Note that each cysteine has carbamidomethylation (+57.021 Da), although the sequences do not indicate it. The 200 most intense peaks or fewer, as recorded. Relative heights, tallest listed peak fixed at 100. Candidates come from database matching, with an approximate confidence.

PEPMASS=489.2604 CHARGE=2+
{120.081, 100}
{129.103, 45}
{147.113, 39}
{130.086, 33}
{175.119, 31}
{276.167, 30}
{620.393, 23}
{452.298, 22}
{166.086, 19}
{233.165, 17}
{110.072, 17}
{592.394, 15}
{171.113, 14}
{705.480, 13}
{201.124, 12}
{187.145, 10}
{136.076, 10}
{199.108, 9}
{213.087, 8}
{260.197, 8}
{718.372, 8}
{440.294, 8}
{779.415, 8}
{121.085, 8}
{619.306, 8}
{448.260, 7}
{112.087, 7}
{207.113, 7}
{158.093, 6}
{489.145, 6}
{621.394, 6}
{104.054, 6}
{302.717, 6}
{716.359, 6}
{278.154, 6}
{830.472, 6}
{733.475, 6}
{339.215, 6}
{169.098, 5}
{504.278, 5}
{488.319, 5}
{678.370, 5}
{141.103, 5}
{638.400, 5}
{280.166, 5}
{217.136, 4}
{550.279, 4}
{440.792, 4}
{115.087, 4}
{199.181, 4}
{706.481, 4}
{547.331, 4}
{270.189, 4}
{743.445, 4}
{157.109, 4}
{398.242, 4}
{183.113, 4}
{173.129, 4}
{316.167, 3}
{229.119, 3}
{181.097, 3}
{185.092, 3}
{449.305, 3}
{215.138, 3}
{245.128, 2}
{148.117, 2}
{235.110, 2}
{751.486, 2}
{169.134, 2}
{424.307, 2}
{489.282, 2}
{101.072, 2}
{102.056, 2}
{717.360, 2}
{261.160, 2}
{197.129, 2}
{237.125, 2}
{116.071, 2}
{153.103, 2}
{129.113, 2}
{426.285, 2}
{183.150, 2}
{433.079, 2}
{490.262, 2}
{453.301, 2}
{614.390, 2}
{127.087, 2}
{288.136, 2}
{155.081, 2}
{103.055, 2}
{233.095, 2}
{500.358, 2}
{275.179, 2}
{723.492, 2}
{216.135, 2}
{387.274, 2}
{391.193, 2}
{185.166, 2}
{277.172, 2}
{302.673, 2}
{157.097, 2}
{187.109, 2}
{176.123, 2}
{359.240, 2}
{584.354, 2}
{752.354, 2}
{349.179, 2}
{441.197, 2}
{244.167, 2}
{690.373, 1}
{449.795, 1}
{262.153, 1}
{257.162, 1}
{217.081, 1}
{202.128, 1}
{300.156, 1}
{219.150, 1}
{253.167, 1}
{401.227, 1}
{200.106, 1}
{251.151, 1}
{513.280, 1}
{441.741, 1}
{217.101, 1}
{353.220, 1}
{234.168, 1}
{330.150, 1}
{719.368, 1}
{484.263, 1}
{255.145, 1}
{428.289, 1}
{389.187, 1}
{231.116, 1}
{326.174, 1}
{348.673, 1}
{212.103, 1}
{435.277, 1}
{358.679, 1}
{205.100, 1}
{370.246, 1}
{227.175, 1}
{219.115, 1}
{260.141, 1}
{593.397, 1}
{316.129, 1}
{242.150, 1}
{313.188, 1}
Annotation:
147.11: y1 +K
278.15: y2 +M
448.26: y4 +GL
547.33: y5 +V
678.37: y6 +M
779.42: y7 +T
199.11: b2 +TP
300.16: b3 +T
129.10: y1-H2O
130.09: y1-NH3
260.14: y2-H2O
181.10: b2-H2O
171.11: a2
104.05: immonium M
148.12: y1 M+1
Possible identities:
#1 TPTMVGLMK | 0.99
Elemental formula: C42H76N10O12S2 | Monoisotopic mass: 976.5086 Da | Share of listed intensity explained: 22% | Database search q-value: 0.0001 | Protein match: D-lactate dehydrogenase (cytochrome) (NCU06441, Q7RYX6) | Protein's organism: Neurospora crassa | Stretches of unproven order: T1-P2, G6-L7

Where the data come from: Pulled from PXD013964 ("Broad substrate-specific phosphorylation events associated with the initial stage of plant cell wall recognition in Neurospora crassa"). The origin of the sample is Neurospora crassa. Protease: trypsin. Tandem mass spectra were obtained on Q Exactive.